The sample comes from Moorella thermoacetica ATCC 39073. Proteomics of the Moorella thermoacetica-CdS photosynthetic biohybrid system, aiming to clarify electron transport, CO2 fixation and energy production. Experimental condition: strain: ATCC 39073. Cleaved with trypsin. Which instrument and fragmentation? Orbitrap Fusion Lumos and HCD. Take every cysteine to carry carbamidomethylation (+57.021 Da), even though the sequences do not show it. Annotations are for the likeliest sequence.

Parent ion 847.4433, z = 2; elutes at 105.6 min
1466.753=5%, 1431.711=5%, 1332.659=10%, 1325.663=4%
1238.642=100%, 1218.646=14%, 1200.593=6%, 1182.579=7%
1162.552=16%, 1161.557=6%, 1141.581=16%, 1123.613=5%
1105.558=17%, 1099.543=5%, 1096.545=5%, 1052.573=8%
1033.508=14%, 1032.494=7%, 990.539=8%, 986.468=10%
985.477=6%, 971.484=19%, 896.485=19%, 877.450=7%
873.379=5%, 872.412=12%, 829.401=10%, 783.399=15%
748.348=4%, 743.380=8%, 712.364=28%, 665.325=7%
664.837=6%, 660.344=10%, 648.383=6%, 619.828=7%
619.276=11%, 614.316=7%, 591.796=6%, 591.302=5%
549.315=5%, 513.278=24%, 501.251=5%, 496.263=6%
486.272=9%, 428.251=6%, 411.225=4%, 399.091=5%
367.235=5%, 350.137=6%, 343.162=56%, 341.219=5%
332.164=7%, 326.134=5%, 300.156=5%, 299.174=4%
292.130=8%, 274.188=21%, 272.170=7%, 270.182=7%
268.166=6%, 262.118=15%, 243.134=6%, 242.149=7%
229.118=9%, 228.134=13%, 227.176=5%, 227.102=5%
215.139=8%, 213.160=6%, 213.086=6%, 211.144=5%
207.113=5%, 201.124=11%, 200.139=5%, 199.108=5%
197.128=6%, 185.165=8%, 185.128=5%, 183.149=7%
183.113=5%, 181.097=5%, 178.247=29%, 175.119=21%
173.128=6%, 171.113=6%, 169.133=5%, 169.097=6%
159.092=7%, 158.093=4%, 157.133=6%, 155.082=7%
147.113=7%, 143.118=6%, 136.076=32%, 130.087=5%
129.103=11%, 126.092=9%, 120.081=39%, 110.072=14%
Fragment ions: 1238.64 [y10]; 343.16 [b3]; 136.08 [immonium Y]; 175.12 [y1]; 971.48 [y7]; 1141.58 [y9]; 228.13 [b2]; 872.41 [y6]; 743.38 [y5]; 619.83 [y10++]; 270.18 [internal GIV]; 268.17 [internal LPG]; 200.14 [a2]; 1466.75 [y12]; 326.13 [b3-NH3]; 367.24 [internal PGIV]; 501.25 [y3]; 158.09 [y1-NH3]
First choice: LNDLPGIVEELYYR
Confidence in the match: very high, 99%
Modified residues: none
Backbone bonds with an ion: 9 of 13
Observed mass: 1692.872 Da
Order not shown by the fragments: L1-N2, G6-I7, E10-L11